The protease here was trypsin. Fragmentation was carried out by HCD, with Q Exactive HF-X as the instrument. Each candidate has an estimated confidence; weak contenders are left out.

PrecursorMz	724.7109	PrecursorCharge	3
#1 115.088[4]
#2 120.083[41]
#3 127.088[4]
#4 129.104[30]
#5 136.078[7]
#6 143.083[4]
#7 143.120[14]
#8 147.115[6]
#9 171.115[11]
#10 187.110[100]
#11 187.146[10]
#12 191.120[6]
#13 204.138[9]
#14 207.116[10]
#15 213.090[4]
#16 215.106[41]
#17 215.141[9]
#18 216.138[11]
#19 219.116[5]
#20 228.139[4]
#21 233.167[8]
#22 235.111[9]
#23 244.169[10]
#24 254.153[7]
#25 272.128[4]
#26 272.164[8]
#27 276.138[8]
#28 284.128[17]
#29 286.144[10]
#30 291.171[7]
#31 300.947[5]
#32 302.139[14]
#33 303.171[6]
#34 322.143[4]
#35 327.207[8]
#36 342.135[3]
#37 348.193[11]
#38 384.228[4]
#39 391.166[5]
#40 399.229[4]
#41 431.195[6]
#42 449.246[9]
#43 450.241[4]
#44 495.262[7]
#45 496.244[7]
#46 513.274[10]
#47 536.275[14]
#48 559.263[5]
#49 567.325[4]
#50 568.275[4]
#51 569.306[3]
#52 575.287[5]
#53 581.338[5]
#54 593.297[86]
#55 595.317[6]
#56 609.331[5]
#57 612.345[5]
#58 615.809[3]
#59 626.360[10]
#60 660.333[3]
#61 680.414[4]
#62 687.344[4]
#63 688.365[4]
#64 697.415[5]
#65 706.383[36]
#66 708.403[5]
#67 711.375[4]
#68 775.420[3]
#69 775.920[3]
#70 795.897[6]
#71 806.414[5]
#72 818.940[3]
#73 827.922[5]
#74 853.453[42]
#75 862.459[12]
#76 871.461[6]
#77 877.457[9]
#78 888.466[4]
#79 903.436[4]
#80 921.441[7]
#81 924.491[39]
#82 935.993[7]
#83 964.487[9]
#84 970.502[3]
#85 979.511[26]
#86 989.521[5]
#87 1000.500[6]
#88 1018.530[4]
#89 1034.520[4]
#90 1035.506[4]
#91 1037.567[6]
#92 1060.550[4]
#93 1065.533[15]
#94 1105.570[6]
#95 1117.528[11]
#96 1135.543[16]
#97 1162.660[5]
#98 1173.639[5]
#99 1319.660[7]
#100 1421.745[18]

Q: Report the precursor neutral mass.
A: 2171.111 Da, the result of (m/z minus 1.00728) times 3.

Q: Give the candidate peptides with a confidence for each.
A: DVSFSSKPGETIAFIGSTGSGK
Match probability: 0.99
Other candidates: n/a

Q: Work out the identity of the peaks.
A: 120.083 [immonium F]; 129.104 [y1-H2O]; 147.115 [y1]; 187.110 [a2]; 187.146 [int. TI-CO]; 191.120 [int. AF-CO]; 204.138 [y2]; 207.116 [int. SF-CO]; 215.106 [b2]; 215.141 [int. TI]; 216.138 [int. SK]; 219.116 [int. AF]; 235.111 [int. SF]; 284.128 [b3-H2O]; 291.171 [y3]; 302.139 [b3]; 303.171 [int. SSK]; 322.143 [int. SFS]; 348.193 [y4]; 431.195 [b4-H2O]; 449.246 [y5]; 450.241 [int. FSSK]; 536.275 [y6]; 559.263 [b11-H2O 2+]; 568.275 [b11 2+]; 575.287 [y7-H2O]; 593.297 [y7]; 615.809 [b12-H2O 2+]; 660.333 [b13 2+]; 688.365 [y8-H2O]; 706.383 [y8]; 711.375 [y15 2+]; 775.420 [y16 2+]; 775.920 [y16 2+ M+1]; 818.940 [y17 2+]; 853.453 [y9]; 862.459 [y18 2+]; 924.491 [y10]; 935.993 [y19 2+]; 970.502 [y20-H2O 2+]; 979.511 [y20 2+]; 1117.528 [b11-H2O]; 1135.543 [b11]; 1319.660 [b13]; 1421.745 [y15]
Looks chimeric with: GITITSAATTAEWK (2+, m/z 725.40): 171.115 [b2]; 272.164 [b3]; 806.414 [y7]; 877.457 [y8]; 964.487 [y9]; 1065.533 [y10]